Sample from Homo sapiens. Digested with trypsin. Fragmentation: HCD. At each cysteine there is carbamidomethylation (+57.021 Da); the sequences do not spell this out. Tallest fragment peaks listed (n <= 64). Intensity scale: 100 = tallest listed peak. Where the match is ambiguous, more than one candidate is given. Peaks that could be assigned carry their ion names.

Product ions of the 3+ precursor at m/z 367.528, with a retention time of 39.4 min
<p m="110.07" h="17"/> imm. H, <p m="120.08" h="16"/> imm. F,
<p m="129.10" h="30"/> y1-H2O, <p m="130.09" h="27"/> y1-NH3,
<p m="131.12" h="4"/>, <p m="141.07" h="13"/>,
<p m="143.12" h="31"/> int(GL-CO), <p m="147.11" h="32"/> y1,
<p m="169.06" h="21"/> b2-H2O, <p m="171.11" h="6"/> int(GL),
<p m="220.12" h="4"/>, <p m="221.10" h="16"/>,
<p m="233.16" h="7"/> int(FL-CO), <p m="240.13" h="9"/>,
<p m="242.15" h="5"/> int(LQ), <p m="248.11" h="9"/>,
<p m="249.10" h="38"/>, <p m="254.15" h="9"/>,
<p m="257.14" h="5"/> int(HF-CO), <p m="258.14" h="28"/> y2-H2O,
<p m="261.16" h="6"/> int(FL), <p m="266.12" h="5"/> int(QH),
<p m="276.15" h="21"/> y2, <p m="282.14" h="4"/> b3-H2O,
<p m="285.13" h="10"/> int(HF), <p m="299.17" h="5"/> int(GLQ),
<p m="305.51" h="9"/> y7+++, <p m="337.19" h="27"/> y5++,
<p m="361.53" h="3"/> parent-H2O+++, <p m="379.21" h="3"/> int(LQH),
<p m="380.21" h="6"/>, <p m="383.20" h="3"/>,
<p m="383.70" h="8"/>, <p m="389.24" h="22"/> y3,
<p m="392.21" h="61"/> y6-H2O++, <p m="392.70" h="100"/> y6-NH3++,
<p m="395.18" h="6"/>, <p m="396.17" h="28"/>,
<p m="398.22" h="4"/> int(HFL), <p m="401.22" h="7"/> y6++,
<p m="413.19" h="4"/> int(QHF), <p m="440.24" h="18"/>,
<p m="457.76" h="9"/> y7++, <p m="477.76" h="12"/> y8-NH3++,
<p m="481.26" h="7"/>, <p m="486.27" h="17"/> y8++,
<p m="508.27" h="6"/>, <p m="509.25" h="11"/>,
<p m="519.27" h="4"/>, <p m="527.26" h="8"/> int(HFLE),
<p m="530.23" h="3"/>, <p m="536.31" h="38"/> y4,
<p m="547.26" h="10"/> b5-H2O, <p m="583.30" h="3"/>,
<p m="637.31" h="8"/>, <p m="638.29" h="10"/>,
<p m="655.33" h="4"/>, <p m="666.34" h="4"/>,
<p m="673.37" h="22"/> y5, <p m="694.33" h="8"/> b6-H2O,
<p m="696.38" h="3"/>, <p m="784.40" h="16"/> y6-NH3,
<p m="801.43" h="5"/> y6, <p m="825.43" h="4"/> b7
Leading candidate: Q[Deamidated]GLQHFLEK
Confidence: 99%
Other candidates: none found
Modifications: deamidation on Q1 | Bonds covered: 8 of 8 | Organism: Homo sapiens | Neutral mass: 1099.562 Da | Stretches of unproven order: none